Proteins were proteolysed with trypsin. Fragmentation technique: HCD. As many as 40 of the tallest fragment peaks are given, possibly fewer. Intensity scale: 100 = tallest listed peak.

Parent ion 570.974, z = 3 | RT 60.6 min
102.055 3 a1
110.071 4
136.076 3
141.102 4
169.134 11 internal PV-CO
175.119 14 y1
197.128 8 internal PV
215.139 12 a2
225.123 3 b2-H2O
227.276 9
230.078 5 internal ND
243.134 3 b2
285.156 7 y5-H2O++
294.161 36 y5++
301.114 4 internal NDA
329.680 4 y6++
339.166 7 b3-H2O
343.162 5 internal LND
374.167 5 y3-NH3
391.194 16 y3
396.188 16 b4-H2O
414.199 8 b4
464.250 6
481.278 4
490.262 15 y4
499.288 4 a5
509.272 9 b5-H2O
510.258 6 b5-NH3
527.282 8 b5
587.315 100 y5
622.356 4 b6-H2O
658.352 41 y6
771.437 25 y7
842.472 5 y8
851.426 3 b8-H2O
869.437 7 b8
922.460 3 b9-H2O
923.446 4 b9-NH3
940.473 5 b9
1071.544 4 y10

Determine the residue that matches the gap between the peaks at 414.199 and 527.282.
The interval measures 113.083 and matches leucine or isoleucine (L/I), residue mass 113.084.

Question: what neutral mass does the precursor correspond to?
By the relation M = (m/z − 1.00728) × 3, M is 1709.900 Da.

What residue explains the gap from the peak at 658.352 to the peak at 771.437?
The peaks are 113.085 apart, matching leucine or isoleucine (L/I) with residue mass 113.084.

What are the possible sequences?
1. ELNGLLNDALAPVSER (0.99)

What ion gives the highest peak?
The signal at m/z 587.315 is annotated y5: the last 5 residues (PVSER), charge 1+.

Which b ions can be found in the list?
b2, b4, b5, b8 and b9.

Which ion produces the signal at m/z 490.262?
m/z: 490.262 | Ion: y4 | Description: the last 4 residues (VSER), charge 1+